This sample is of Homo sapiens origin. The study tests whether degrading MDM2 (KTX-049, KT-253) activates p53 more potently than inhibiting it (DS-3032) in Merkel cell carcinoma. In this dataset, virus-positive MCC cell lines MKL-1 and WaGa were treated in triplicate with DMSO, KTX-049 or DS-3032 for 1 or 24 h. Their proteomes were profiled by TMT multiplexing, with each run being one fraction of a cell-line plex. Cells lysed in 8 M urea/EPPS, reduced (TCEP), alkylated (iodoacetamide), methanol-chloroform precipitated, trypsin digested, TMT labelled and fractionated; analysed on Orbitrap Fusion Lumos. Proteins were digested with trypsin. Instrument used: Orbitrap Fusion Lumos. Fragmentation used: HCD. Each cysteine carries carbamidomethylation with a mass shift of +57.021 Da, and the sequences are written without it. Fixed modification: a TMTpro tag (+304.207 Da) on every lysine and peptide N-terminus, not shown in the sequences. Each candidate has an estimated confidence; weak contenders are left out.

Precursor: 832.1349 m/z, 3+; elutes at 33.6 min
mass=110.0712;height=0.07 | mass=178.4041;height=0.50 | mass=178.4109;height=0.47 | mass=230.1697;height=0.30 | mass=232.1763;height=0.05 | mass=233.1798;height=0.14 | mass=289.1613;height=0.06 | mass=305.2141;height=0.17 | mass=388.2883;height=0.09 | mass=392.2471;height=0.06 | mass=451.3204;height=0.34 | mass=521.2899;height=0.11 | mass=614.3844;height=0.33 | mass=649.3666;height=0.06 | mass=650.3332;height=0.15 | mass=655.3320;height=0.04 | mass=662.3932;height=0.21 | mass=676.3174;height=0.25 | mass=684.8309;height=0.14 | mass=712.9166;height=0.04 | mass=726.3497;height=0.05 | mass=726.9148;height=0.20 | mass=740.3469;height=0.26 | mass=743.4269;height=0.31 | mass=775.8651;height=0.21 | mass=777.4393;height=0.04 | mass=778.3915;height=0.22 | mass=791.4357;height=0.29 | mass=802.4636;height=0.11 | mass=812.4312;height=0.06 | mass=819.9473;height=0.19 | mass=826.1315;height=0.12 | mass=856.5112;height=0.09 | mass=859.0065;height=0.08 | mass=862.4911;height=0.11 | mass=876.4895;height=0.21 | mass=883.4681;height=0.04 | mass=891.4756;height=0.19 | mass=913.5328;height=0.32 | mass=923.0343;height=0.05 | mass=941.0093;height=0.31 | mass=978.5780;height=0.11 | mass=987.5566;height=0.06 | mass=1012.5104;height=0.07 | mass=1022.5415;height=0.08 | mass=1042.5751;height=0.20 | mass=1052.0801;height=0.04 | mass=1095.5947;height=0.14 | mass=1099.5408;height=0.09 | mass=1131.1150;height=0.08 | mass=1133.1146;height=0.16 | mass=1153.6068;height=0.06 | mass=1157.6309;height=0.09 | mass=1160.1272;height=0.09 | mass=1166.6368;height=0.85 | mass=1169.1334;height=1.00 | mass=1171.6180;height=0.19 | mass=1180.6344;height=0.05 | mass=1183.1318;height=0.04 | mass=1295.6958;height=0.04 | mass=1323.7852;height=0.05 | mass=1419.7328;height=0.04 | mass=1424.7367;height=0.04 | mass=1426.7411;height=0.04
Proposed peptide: SEEQLKEEGIEYK
Certainty: confident, 99%
Elemental formula: C92[13C]21H183N19[15N]6O36 | Cleavages seen: 12 of 12 | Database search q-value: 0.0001 | Protein: Dihydrolipoyl dehydrogenase, mitochondrial (DLD, P09622) | Protein positions: 405-417 | Order not shown by the fragments: none
Annotated peaks:
305.2141 whole tag
392.2471 b1
451.3204 y1
521.2899 b2
614.3844 y2
650.3332 b3
662.3932 b6(2+)
726.9148 b7(2+)
743.4269 y3
778.3915 b4
791.4357 b8(2+)
802.4636 y8(2+)
819.9473 b9(2+)
826.1315 precursor-H2O(3+)
856.5112 y4
859.0065 y9(2+)
876.4895 b10(2+)
891.4756 b5
913.5328 y5
923.0343 y10(2+)
941.0093 b11(2+)
987.5566 y11(2+)
1022.5415 b12(2+)
1042.5751 y6
1052.0801 y12(2+)
1153.6068 y7-H2O
1171.6180 y7
1323.7852 b6